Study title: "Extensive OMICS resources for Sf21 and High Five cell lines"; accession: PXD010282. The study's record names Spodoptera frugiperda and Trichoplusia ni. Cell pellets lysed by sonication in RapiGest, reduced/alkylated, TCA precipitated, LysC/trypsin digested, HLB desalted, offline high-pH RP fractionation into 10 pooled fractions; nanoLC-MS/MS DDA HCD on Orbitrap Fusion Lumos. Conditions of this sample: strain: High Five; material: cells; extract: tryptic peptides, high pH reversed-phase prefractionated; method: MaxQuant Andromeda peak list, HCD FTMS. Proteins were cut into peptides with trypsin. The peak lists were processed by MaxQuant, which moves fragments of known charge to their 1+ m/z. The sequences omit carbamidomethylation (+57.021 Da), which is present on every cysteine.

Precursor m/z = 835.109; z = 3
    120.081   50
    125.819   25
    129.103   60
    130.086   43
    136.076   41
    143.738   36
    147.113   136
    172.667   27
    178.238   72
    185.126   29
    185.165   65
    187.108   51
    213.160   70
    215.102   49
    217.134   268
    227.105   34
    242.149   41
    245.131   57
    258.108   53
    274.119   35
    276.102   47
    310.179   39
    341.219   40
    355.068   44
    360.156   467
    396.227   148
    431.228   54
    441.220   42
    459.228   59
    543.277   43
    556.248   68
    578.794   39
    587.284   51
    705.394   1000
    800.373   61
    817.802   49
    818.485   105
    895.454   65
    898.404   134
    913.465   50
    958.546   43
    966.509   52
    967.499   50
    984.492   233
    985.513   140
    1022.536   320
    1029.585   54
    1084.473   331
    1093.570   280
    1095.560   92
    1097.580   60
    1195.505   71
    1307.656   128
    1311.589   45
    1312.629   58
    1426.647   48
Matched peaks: y1-H2O = 129.103, y1-NH3 = 130.086, immonium Y = 136.076, y1 = 147.113, a2 = 185.165, internal-VD-CO = 187.108, b2 = 213.160, internal-VD = 215.102, internal-LQ = 242.149, internal-QE = 258.108, internal-AGM[+15.9949] = 276.102, y2 = 310.179, b3 = 341.219, internal-PGLQ = 396.227, y6 = 705.394, b8 = 800.373, y7 = 818.485, b9-H2O = 895.454, b9 = 913.465, b10 = 984.492, y9 = 1022.536, y10 = 1093.570, b11 = 1097.580, y12 = 1307.656
ID: VLQEAGDSLALVDVAGM[+15.9949]LPGLQYK
Conf.: confident, 99%
Competing matches: none close
Mods: oxidation on M17
Calculated monoisotopic mass: 2502.3040 Da
Share of listed intensity explained: 54%
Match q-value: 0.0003
Organism: Trichoplusia ni